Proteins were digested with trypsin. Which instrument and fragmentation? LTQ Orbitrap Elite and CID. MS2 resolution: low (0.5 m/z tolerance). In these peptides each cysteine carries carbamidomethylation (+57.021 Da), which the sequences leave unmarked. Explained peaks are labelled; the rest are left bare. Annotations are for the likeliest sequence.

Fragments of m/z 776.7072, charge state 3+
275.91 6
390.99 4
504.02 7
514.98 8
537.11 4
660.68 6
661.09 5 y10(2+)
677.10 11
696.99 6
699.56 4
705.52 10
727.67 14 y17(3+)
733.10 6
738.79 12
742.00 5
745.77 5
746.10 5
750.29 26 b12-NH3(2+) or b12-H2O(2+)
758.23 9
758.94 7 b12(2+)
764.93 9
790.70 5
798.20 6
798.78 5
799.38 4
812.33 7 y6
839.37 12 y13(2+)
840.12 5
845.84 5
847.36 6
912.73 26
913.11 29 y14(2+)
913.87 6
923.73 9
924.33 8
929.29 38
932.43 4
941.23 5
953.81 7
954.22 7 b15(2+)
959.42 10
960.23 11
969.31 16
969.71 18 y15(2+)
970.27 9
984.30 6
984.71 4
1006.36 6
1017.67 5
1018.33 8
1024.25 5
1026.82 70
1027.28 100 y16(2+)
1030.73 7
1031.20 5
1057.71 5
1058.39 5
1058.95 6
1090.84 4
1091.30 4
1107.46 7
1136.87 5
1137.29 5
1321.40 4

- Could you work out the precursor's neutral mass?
  That works out to 2327.100 Da: (m/z − 1.00728) × 3.

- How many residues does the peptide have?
  Peptide length = 18 residues.

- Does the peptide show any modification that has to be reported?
  No modifications to list.

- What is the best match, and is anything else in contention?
  FKDIFEEVYESEFKDQFK (prob. 0.99)